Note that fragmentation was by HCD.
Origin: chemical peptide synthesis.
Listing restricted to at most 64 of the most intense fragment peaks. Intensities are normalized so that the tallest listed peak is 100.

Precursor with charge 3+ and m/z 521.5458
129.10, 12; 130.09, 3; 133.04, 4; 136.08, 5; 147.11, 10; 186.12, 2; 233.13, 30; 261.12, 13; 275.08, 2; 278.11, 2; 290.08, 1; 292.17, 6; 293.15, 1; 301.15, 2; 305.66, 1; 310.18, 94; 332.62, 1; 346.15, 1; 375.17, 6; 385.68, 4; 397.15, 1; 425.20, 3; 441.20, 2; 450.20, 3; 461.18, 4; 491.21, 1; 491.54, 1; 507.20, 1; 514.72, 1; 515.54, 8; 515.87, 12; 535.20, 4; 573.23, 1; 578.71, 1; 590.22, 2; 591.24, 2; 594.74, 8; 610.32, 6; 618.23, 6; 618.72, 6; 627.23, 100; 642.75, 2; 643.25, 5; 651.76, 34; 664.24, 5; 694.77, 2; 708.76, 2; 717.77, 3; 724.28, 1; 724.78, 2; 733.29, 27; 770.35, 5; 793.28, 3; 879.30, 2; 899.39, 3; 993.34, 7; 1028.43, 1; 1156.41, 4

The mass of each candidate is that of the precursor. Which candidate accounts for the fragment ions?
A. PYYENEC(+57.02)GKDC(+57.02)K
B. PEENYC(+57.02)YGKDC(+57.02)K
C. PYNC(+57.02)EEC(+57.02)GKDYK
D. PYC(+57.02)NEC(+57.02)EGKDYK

C, which is PYNC(+57.02)EEC(+57.02)GKDYK.

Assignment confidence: confident
Fragment annotation: y1-H2O = 129.10 | y1-NH3 = 130.09 | imm C(cam) = 133.04 | imm Y = 136.08 | y1 = 147.11 | internal GK = 186.12 | a2 = 233.13 | b2 = 261.12 | internal NC(+57.02) = 275.08 | internal YN = 278.11 | internal C(+57.02)E = 290.08 | y2-H2O = 292.17 | y2-NH3 = 293.15 | internal GKD = 301.15 | y5²⁺ = 305.66 | y2 = 310.18 | internal C(+57.02)GK = 346.15 | b3 = 375.17 | y6²⁺ = 385.68 | y3 = 425.20 | y7-H2O²⁺ = 441.20 | y7²⁺ = 450.20 | internal C(+57.02)GKD = 461.18 | a4 = 507.20 | y8²⁺ = 514.72 | precursor-H2O³⁺ = 515.54 | precursor-NH3³⁺ = 515.87 | b4 = 535.20 | y9²⁺ = 594.74 | y5 = 610.32 | b10-H2O²⁺ = 618.23 | b10-NH3²⁺ = 618.72 | b10²⁺ = 627.23 | y10-H2O²⁺ = 642.75 | y10-NH3²⁺ = 643.25 | y10²⁺ = 651.76 | b5 = 664.24 | b11²⁺ = 708.76 | y11-H2O²⁺ = 724.28 | y11-NH3²⁺ = 724.78 | y11²⁺ = 733.29 | y6 = 770.35 | b6 = 793.28 | y7 = 899.39 | y8 = 1028.43